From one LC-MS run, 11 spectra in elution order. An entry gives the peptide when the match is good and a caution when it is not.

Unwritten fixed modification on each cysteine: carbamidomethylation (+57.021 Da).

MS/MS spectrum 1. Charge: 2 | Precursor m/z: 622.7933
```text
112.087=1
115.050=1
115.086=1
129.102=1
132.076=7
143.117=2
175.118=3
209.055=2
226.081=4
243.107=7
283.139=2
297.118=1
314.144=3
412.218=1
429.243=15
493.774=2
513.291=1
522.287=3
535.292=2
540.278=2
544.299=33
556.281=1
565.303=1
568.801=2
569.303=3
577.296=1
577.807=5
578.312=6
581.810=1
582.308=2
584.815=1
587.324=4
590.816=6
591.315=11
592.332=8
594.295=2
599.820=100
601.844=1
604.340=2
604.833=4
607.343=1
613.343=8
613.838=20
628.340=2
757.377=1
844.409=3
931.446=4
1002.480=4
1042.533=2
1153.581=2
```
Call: NQASSEAQPGQK
Est. probability: 99%
Modifications: none; Theoretical neutral mass: 1243.5793 Da; Explained intensity: 16%; From protein: F-box only protein 6 (FBXO6, Q9NRD1); Protein positions: 264-275; Observed mass: 1243.572 Da
Fragment ions:
129.102 y1-H2O
226.081 b2-NH3
243.107 b2
297.118 b3-NH3
314.144 b3
412.218 y4-NH3
429.243 y4
540.278 y5-NH3
628.340 y6
757.377 y7
844.409 y8
931.446 y9
1002.480 y10

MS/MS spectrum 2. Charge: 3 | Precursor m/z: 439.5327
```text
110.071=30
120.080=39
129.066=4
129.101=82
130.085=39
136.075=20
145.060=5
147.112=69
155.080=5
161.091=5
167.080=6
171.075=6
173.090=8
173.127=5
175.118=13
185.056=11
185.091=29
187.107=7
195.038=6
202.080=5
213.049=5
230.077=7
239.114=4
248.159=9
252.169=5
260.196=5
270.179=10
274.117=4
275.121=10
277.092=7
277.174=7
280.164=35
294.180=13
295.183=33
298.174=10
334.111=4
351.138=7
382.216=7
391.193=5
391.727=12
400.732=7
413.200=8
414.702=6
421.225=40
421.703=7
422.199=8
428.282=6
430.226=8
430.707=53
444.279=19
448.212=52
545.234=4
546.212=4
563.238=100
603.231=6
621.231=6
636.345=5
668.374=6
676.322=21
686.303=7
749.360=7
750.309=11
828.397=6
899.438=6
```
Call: DNSTACSHPVTK
Est. probability: 99%
Modifications: only the fixed ones; Theoretical neutral mass: 1315.5827 Da; Explained intensity: 33%; From protein: Zinc finger CCCH domain-containing protein 7A (ZC3H7A, Q8IWR0); Protein positions: 589-600; Observed mass: 1315.576 Da
Fragment ions:
110.071 imm. H
129.101 y1-H2O
130.085 y1-NH3
147.112 y1
202.080 a2
213.049 b2-NH3
230.077 b2
248.159 y2
280.164 internal PVT-H2O
298.174 internal PVT
414.702 y7++
444.279 y4
668.374 y6
828.397 y7
899.438 y8

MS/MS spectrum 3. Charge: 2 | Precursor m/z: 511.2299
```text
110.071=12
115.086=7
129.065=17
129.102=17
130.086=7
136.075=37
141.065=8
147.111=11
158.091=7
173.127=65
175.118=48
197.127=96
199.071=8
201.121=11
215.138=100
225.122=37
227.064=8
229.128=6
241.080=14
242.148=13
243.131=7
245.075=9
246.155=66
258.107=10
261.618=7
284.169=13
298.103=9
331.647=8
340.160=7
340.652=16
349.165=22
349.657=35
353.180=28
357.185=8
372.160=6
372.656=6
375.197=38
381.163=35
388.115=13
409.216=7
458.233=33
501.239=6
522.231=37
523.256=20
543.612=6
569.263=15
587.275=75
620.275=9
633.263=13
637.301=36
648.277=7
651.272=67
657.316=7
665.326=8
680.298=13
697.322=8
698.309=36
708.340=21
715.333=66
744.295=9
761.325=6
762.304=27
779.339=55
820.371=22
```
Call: ELQEM[Oxidation]EAR
Est. probability: 99%
Modifications: oxidation on M5; Theoretical neutral mass: 1020.4546 Da; Explained intensity: 50%; From protein: DnaJ homolog subfamily C member 21 (DNAJC21, Q5F1R6); Protein positions: 267-274; Observed mass: 1020.445 Da
Fragment ions:
158.091 y1-NH3
175.118 y1
215.138 a2
225.122 b2-H2O
229.128 y2-NH3
242.148 internal LQ
243.131 b2
246.155 y2
258.107 internal QE
261.618 y4++
353.180 b3-H2O
357.185 y3-H2O
375.197 y3
381.163 y6-H2O++
458.233 y4-CH4SO
522.231 y4
587.275 y5-CH4SO
633.263 y5-H2O
651.272 y5
715.333 y6-CH4SO
761.325 y6-H2O
762.304 y6-NH3

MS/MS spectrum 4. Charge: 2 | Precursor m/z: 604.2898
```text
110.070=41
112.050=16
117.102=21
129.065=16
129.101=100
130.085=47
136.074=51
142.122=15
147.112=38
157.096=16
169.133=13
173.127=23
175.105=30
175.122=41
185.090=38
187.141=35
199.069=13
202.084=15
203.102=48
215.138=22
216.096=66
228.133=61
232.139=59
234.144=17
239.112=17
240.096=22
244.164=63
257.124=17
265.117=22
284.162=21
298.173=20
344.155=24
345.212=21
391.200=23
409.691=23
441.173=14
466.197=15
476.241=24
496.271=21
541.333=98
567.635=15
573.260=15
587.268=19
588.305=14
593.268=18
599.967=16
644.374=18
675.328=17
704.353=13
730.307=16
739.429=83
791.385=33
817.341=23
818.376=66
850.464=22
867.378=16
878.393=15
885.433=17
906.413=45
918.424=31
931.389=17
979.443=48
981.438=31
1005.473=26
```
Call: TTVDSVEGNASK
Est. probability: 99%
Modifications: none; Theoretical neutral mass: 1206.5728 Da; Explained intensity: 25%; From protein: Girdin (CCDC88A, Q3V6T2); Protein positions: 481-492; Observed mass: 1206.565 Da
Fragment ions:
129.101 y1-H2O
130.085 y1-NH3
147.112 y1
175.105 a2
185.090 b2-H2O
203.102 b2
234.144 y2
284.162 b3-H2O
476.241 y5
704.353 y7
791.385 y8
906.413 y9
1005.473 y10

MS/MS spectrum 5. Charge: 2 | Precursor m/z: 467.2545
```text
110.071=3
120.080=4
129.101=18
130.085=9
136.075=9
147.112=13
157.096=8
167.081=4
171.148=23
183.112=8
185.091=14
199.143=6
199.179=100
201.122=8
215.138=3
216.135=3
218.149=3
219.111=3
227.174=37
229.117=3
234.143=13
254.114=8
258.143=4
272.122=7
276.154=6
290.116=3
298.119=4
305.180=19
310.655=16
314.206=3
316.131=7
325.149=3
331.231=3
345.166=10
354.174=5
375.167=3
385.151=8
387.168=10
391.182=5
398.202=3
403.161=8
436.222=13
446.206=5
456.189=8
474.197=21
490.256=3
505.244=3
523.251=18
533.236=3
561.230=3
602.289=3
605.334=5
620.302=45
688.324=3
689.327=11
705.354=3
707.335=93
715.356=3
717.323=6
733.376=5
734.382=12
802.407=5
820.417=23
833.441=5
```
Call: ILSPSMASK
Est. probability: 99%
Modifications: none; Theoretical neutral mass: 932.5001 Da; Explained intensity: 79%; From protein: Transforming acidic coiled-coil-containing protein 3 (TACC3, Q9Y6A5); Protein positions: 69-77; Observed mass: 932.494 Da
Fragment ions:
129.101 y1-H2O
130.085 y1-NH3
147.112 y1
157.096 internal SP-CO
167.081 internal SP-H2O
183.112 internal LS-H2O
185.091 internal SP
199.179 a2
201.122 internal LS
216.135 y2-H2O
227.174 b2
234.143 y2
254.114 internal SPS-H2O
272.122 internal SPS
290.116 internal SMA
298.119 internal PSM-H2O
305.180 y3
310.655 y6++
314.206 b3
316.131 internal PSM
345.166 y7-H2O++
354.174 y7++
387.168 internal PSMA
403.161 internal SPSM
436.222 y4
474.197 internal PSMAS
505.244 y5-H2O
523.251 y5
602.289 y6-H2O
620.302 y6
689.327 y7-H2O
707.335 y7
802.407 y8-H2O
820.417 y8

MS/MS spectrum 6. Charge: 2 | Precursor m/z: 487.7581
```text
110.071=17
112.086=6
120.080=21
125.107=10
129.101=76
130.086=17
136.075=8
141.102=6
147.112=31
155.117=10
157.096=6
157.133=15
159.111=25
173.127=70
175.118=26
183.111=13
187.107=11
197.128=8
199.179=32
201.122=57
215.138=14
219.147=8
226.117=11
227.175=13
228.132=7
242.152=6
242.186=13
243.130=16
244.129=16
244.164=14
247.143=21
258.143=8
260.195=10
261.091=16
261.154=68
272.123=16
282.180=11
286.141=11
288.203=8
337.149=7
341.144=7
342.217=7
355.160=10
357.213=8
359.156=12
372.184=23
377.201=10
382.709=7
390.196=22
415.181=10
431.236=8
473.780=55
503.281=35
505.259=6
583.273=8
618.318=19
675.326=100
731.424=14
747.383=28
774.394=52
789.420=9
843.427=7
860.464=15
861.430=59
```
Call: LSVGDIENK
Est. probability: 99%
Modifications: none; Theoretical neutral mass: 973.5080 Da; Explained intensity: 60%; From protein: Sodium-dependent phosphate transporter 1 (SLC20A1, Q8WUM9); Protein positions: 287-295; Observed mass: 973.502 Da
Fragment ions:
129.101 y1-H2O
130.086 y1-NH3
147.112 y1
157.096 internal VG
159.111 internal SV-CO
173.127 a2
183.111 b2-H2O
187.107 internal SV
201.122 b2
215.138 internal IE-CO
243.130 internal IE
244.129 y2-NH3
261.154 y2
272.123 internal VGD
282.180 b3-H2O
357.213 b4
359.156 internal SVGD
372.184 y3-H2O
390.196 y3
415.181 internal GDIE
503.281 y4
675.326 y6
774.394 y7
861.430 y8

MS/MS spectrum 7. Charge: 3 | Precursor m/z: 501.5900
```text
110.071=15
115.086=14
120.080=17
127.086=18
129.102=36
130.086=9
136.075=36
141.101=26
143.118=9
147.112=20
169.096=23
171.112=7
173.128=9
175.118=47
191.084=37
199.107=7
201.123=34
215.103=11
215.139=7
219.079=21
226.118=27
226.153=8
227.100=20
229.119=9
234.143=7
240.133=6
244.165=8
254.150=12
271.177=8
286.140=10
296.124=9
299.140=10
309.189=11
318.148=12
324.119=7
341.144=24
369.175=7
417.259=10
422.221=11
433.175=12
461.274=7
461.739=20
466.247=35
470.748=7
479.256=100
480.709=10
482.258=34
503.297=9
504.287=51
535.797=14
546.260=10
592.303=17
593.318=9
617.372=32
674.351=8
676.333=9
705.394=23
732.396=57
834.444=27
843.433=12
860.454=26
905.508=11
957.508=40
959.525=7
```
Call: M[Oxidation]AVDLPQDISNKR
Est. probability: 99%
Modifications: oxidation on M1; Theoretical neutral mass: 1501.7559 Da; Explained intensity: 59%; From protein: G patch domain-containing protein 2 (GPATCH2, Q9NW75); Protein positions: 167-179; Observed mass: 1501.748 Da
Fragment ions:
143.118 internal AV-CO
171.112 internal AV
173.128 internal IS-CO
175.118 y1
191.084 a2
201.123 internal IS
215.103 internal VD
219.079 b2
226.118 internal PQ
229.119 internal DL
254.150 b3-CH4SO
286.140 internal AVD
309.189 y5++
318.148 b3
341.144 internal PQD
369.175 b4-CH4SO
417.259 y3
422.221 y7-NH3++
433.175 b4
470.748 y8-NH3++
479.256 y8++
482.258 b5-CH4SO
504.287 y4
535.797 y9++
546.260 b5
593.318 y10++
617.372 y5
732.396 y6
843.433 y7-NH3
860.454 y7
957.508 y8

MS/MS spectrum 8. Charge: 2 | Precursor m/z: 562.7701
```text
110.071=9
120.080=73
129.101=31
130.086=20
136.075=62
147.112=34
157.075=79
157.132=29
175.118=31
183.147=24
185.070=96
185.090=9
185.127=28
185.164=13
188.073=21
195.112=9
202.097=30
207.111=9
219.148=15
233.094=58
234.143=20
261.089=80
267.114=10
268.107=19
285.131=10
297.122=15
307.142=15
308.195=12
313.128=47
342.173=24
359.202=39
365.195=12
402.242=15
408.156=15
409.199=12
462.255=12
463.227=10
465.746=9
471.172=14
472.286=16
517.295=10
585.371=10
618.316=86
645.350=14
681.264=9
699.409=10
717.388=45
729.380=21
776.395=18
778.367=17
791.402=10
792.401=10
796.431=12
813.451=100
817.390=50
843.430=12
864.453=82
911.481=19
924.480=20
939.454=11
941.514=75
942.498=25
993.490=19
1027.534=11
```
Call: MEFVSEVQR
Est. probability: 99%
Modifications: none; Theoretical neutral mass: 1123.5332 Da; Explained intensity: 31%; From protein: Small ribosomal subunit protein mS26 (MRPS26, Q9BYN8); Protein positions: 72-80; Observed mass: 1123.526 Da
Fragment ions:
120.080 imm. F
175.118 y1
233.094 a2
261.089 b2
359.202 y6++
402.242 y3
408.156 b3
618.316 y5
717.388 y6
864.453 y7
993.490 y8

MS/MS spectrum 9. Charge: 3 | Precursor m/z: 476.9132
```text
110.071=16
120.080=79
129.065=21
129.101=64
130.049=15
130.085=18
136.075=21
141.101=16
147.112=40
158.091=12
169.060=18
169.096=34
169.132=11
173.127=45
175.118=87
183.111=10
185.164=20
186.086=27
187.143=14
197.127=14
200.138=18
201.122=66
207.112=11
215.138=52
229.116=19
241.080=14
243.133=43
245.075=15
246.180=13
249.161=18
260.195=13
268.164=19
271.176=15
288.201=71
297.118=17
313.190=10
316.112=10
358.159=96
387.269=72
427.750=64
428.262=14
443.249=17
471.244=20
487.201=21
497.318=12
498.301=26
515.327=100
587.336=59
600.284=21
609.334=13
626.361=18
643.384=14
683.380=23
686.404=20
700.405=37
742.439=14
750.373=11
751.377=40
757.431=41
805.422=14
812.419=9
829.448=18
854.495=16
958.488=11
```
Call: IEDLEEGQQVIR
Est. probability: 99%
Modifications: none; Theoretical neutral mass: 1427.7256 Da; Explained intensity: 51%; From protein: Cytoskeleton-associated protein 5 (CKAP5, Q14008); Protein positions: 1655-1666; Observed mass: 1427.718 Da
Fragment ions:
158.091 y1-NH3
175.118 y1
186.086 internal GQ
201.122 internal DL-CO
215.138 a2
229.116 internal DL
243.133 b2
245.075 internal ED
271.176 y2-NH3
288.201 y2
316.112 internal EEG
358.159 b3
387.269 y3
443.249 a4
471.244 b4
487.201 internal EDLE
497.318 y4-H2O
498.301 y4-NH3
515.327 y4
600.284 b5
626.361 y5-NH3
643.384 y5
683.380 y6-NH3
700.405 y6
812.419 y7-NH3
829.448 y7
958.488 y8

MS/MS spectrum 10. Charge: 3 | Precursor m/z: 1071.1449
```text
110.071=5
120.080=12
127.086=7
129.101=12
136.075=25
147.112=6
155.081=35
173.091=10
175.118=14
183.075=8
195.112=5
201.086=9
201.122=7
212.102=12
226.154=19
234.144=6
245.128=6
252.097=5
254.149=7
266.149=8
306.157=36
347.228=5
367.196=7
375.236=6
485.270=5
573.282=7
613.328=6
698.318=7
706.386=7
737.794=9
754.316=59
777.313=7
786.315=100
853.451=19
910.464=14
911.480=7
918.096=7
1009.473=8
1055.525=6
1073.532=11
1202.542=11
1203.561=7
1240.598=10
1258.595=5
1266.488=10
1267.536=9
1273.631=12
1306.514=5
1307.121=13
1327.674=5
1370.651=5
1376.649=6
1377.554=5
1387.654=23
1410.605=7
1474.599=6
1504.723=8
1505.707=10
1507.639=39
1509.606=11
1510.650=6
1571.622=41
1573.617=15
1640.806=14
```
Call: FPPLGGGGGIGYEANPGVPPATM[Oxidation]SGSMMGSDMR
Est. probability: 40%
Competing matches: FPPLGGGGGIGYEANPGVPPATMSGSMM[Oxidation]GSDMR (25%); FPPLGGGGGIGYEANPGVPPATMSGSM[Oxidation]MGSDMR (25%)
The fragments leave the site open.
From protein: Splicing factor, proline- and glutamine-rich (SFPQ, P23246); Protein positions: 631-663; Observed mass: 3210.413 Da
Fragment ions, taking the likeliest candidate:
120.080 imm. F
127.086 internal PG-CO
136.075 imm. Y
155.081 internal PG
173.091 internal AT
175.118 y1
183.075 internal EA-H2O
195.112 internal PP
201.086 internal EA
212.102 internal NP
245.128 b2
254.149 internal PGV
266.149 internal PPA
306.157 y2
367.196 internal PPAT
737.794 y14++
754.316 y15-CH4SO++
777.313 y15-H2O++
786.315 y15++
853.451 b10
910.464 b11
1055.525 b12-H2O
1073.532 b12
1273.631 b14
1370.651 b15-NH3
1387.654 b15
1474.599 y14
1571.622 y15
1640.806 b18

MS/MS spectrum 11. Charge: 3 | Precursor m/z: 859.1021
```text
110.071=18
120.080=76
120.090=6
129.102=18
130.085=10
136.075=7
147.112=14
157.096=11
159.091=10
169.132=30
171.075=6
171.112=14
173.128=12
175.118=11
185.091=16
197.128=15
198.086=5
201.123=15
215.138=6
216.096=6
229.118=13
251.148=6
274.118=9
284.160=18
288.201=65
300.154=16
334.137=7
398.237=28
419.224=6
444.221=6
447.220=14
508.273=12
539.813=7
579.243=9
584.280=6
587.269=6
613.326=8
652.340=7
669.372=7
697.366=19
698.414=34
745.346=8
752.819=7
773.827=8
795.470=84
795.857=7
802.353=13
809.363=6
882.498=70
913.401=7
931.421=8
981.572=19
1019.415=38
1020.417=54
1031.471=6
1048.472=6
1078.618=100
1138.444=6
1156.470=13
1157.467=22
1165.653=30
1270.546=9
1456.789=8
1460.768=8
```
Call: IDTTSSASWVAGSFSPVSPPVVDLR
Est. probability: 90%
Modifications: none; Theoretical neutral mass: 2574.2966 Da; Explained intensity: 63%; From protein: Inhibitor of Bruton tyrosine kinase (IBTK, Q9P2D0); Protein positions: 1099-1123; Observed mass: 2574.284 Da
Fragment ions:
120.080 imm. F
157.096 internal SP-CO
159.091 imm. W
169.132 internal PV-CO
171.112 internal VA
175.118 y1
185.091 internal SP
197.128 internal PV
198.086 internal AGS-H2O
201.123 a2
216.096 internal AGS
229.118 b2
274.118 internal SW
284.160 internal SPV
288.201 y2
398.237 y7++
444.221 internal ASWV
508.273 internal PPVVD
539.813 y10++
587.269 b6-H2O
698.414 y6
795.470 y7
882.498 y8
931.421 b9-H2O
981.572 y9
1078.618 y10
1165.653 y11
1456.789 y14

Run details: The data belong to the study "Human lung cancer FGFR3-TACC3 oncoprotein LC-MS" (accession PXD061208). Sample from Homo sapiens. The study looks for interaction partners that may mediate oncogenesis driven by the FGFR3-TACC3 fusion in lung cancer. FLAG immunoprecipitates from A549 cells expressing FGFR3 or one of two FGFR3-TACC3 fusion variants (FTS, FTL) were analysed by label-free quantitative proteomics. Sample conditions: strain: A549; material: cell lysate immunoprecipitate; extract: anti-FLAG immunoprecipitation. Enzymatic digestion was performed using trypsin. For these measurements the instrument was Orbitrap Exploris 480 and fragmentation was done by HCD.